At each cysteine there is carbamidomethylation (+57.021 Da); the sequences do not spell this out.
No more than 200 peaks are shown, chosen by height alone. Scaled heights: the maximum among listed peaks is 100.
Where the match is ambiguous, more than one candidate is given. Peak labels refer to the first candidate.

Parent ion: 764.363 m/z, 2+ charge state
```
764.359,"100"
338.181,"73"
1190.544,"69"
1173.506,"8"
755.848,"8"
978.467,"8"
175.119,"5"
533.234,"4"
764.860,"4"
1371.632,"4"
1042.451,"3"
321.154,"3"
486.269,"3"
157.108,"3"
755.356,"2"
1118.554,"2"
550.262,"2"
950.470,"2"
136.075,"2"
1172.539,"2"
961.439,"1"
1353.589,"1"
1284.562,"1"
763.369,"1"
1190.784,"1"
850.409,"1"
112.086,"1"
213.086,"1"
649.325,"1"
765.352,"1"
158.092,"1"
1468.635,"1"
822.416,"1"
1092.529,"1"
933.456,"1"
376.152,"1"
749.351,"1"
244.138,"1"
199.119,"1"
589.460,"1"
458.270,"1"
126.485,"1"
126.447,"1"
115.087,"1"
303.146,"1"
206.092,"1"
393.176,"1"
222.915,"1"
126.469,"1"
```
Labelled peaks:
- y1, 175.119
- y2, 338.181
- y4, 550.262
- y8, 1042.451
- y10, 1284.562
- y11, 1371.632
- b2, 244.138
- b4, 486.269
- b5, 649.325
- b7, 850.409
- b8, 978.467
- b10, 1190.544
- b11, 1353.589
- y1-H2O, 157.108
- y1-NH3, 158.092
- y2-NH3, 321.154
- y4-NH3, 533.234
- b8-NH3, 961.439
- b10-H2O, 1172.539
- b10-NH3, 1173.506
- a4, 458.270
- a8, 950.470
- prec-H2O^2, 755.356
- prec-NH3^2, 755.848
- prec^2, 764.359
- internal PD, 213.086
- internal PDY, 376.152
- imm(R-NH3), 112.086
- imm(Y), 136.075
- prec^2 isotope, 764.860
Rank 1: RSLEYNSQPDYR
Certainty: 0.99
Modified residues: none
Chemical formula: C65H98N20O23
Theoretical neutral mass: 1526.7114 Da
Matched intensity: 96%
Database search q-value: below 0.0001
Species: Sordaria macrospora
Observed mass: 1526.711 Da

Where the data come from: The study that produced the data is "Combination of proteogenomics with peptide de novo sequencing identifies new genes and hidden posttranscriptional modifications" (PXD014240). Sample from Sordaria macrospora. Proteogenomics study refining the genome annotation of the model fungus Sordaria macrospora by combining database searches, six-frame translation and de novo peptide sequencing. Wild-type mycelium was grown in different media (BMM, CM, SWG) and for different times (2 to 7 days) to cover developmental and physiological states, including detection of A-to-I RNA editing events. The sample: strain: R19027 (wild type); genotype: wild type; genome: PRJNA391581; material: mycelium; time: 7 days; medium: BMM liquid medium; method: trypsin digestion, pH 8. Peptides were produced with trypsin as the protease.